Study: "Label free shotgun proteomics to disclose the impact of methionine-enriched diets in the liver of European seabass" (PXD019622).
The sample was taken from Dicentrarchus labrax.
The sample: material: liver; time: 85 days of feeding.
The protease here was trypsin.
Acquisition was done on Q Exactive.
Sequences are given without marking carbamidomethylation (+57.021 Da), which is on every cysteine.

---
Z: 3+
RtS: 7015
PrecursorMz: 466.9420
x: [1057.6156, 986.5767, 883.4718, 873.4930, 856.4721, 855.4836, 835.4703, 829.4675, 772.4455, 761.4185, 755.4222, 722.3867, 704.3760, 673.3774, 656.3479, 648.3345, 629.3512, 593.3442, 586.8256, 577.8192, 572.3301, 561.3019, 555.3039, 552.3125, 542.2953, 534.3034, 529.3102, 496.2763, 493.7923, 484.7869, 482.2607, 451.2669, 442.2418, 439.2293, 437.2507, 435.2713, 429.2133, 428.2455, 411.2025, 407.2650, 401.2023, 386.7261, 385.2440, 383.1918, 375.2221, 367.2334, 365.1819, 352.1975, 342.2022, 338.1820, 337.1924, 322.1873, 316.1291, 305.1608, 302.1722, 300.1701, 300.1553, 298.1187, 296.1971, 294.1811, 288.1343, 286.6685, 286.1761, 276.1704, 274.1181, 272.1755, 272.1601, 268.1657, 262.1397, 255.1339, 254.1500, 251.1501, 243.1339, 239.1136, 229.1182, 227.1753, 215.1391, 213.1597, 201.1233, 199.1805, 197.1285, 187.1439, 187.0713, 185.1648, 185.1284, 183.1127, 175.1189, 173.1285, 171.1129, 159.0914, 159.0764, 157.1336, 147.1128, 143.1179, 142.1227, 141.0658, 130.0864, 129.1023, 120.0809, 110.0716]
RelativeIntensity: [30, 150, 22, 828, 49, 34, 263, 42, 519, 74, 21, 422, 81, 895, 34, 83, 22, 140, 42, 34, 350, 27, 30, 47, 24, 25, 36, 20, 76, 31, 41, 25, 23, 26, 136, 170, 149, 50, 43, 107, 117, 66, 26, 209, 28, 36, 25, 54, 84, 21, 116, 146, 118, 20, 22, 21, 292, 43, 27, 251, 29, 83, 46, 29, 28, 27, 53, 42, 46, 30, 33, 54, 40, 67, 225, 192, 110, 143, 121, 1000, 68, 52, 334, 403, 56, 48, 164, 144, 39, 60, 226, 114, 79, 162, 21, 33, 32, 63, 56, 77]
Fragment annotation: y(1) = 175.1189, y(2) = 322.1873, y(3) = 435.2713, y(4) = 572.3301, y(4)^2+ = 286.6685, y(5) = 673.3774, y(5)^2+ = 337.1924, y(6) = 772.4455, y(6)^2+ = 386.7261, y(7) = 873.4930, y(7)^2+ = 437.2507, y(8) = 986.5767, y(8)^2+ = 493.7923, y(9) = 1057.6156, y(9)^2+ = 529.3102, y(10)^2+ = 586.8256, b(2) = 227.1753, b(3) = 342.2022, y(2)-NH3 = 305.1608, y(4)-NH3 = 555.3039, y(5)-NH3 = 656.3479, y(6)-NH3 = 755.4222, y(7)-H2O = 855.4836, y(7)-NH3 = 856.4721, y(7)-H2O^2+ = 428.2455, y(8)-H2O^2+ = 484.7869, y(10)-H2O^2+ = 577.8192, a(2) = 199.1805, int AL-CO = 157.1336, int DA-CO = 159.0764, int TV-CO = 173.1285, int TV-H2O = 183.1127, int AL = 185.1284, int DA = 187.0713, int LT-CO = 187.1439, int LT-H2O = 197.1285, int TV = 201.1233, int LT = 215.1391, int LD = 229.1182, int TH = 239.1136, int HL = 251.1501, int ALT-H2O = 268.1657, int ALT = 286.1761, int LDA = 300.1553, int TVT = 302.1722, int VTH = 338.1820, int THL = 352.1975, int ALTV = 385.2440, int DALT = 401.2023, int TVTH = 439.2293, int VTHL = 451.2669, imm. H = 110.0716, imm. F = 120.0809
Candidates:
  LLDALTVTHLFR (99%)
Modified residues: none
Calculated mass: 1397.8031 Da
Share of listed intensity explained: 67%
Bond coverage: 10 of 11
Source protein: Proteasome subunit alpha type (PSMA6, A0A8C4IBB1)
Location: 60-71
Protein's organism: Dicentrarchus labrax
Measured neutral mass: 1397.804 Da
Stretches of unproven order: none
Further peaks fit a co-eluting peptide: VLEWIFK (2+, m/z 467.77): y(1) = 147.1128, b(2) = 213.1597, y(2) = 294.1811, y(3) = 407.2650, y(4) = 593.3442, y(5) = 722.3867, y(6) = 835.4703